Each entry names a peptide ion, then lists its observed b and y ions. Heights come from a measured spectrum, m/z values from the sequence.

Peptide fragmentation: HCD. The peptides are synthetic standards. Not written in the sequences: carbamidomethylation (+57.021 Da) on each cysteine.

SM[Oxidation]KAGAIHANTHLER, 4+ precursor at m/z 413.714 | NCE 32
489.249  10000 = y8²⁺
417.246  6147 = y3
326.502  5923 = y8³⁺
420.720  5029 = y7²⁺
430.562  4387 = y12³⁺
473.260  3718 = y13³⁺
645.339  3635 = y12²⁺
840.432  3049 = y7
175.119  3047 = y1
609.821  2546 = y11²⁺
406.883  2544 = y11³⁺
769.395  2498 = y6
304.162  2406 = y2
554.305  1740 = y4
277.656  1738 = y4²⁺
655.352  1504 = y5
328.180  1318 = y5²⁺
562.265  1285 = b6
235.075  1262 = b2
364.197  998 = y9³⁺
387.876  989 = y10³⁺
385.201  812 = y6²⁺
545.791  780 = y9²⁺
675.349  734 = b7
977.491  630 = y8
434.207  394 = b4
338.178  367 = b7²⁺

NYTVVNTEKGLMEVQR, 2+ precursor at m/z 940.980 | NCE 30
1304.663  10000 = y11
802.427  6943 = y14²⁺
1403.731  6235 = y12
832.435  6011 = y7
278.114  5806 = b2
702.369  4333 = y12²⁺
1190.620  4214 = y10
1089.572  3723 = y9
960.530  3606 = y8
751.903  3220 = y13²⁺
379.161  2314 = b3
883.959  2235 = y15²⁺
1502.800  2162 = y13
478.230  2070 = b4
652.835  1882 = y11²⁺
531.289  1643 = y4
402.246  1608 = y3
662.329  1536 = y5
1603.847  825 = y14
775.413  775 = y6
577.298  768 = b5
175.119  759 = y1
303.178  619 = y2
1479.715  534 = b13

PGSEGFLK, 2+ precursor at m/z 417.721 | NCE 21
737.383  10000 = y7
147.113  3877 = y1
680.361  3633 = y6
155.081  2671 = b2
688.330  1599 = b7
575.246  1439 = b6
464.287  1388 = y4
371.156  1175 = b4
260.197  1073 = y2
593.329  674 = y5
242.114  621 = b3
428.178  310 = b5
407.265  167 = y3

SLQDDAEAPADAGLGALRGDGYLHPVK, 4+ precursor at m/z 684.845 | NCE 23
636.343  10000 = y19³⁺
691.881  4678 = y13²⁺
776.933  3333 = y15²⁺
954.010  3313 = y19²⁺
660.022  2336 = y20³⁺
830.353  1829 = b8
201.123  1583 = b2
663.370  1531 = y12²⁺
869.965  1447 = y17²⁺
905.484  1447 = y18²⁺
759.316  1372 = b7
846.086  1357 = y25³⁺
748.423  1198 = y14²⁺
580.313  754 = y17³⁺
329.175  732 = y9³⁺
329.182  732 = b3
803.400  729 = y24³⁺
989.529  605 = y20²⁺
627.851  548 = y11²⁺
407.235  451 = y7²⁺
1241.528  435 = b13
444.209  426 = b4
343.234  419 = y3
765.057  402 = y23³⁺
726.715  392 = y22³⁺
904.942  357 = b19²⁺
559.236  357 = b5
147.113  343 = y1
518.291  339 = y15³⁺
541.970  334 = y16³⁺
703.036  330 = y21³⁺
571.309  205 = y10²⁺
499.284  188 = y14³⁺

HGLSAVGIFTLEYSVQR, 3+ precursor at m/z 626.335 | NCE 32
781.384  10000 = y6
622.331  8496 = b7
735.415  8311 = b8
652.341  7402 = y5
894.468  4893 = y7
489.278  3821 = y4
995.516  3420 = y8
175.119  2639 = y1
565.309  2086 = b6
1142.584  1920 = y9
466.241  1738 = b5
882.483  1562 = b9
441.745  1475 = b9²⁺
402.246  1439 = y3
983.531  1135 = b10
492.269  1035 = b10²⁺
368.211  1008 = b8²⁺
303.178  948 = y2
195.088  932 = b2
1225.658  911 = b12
308.172  883 = b3
311.669  696 = b7²⁺

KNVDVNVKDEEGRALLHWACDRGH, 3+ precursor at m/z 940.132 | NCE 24
457.241  10000 = b4
903.926  9317 = y15²⁺
1132.043  7170 = y19²⁺
1025.487  6870 = y17²⁺
369.199  5683 = y3
774.884  5459 = y13²⁺
556.309  5321 = b5
1181.577  4969 = y20²⁺
1012.542  4244 = b9
959.511  4234 = b17²⁺
961.440  4220 = y16²⁺
890.981  4072 = b16²⁺
342.214  3490 = b3
1239.091  3294 = y21²⁺
901.373  2795 = y7
1345.646  2581 = y23²⁺
1225.598  2571 = b21²⁺
243.145  2484 = b2
156.077  2421 = y1
1288.625  2195 = y22²⁺
769.420  2174 = b7
1075.021  2101 = y18²⁺
839.405  2074 = y14²⁺
519.720  1750 = y8²⁺
742.379  1711 = b13²⁺
670.352  1698 = b6
715.294  1598 = y6
1038.432  1506 = y8
834.439  1410 = b15²⁺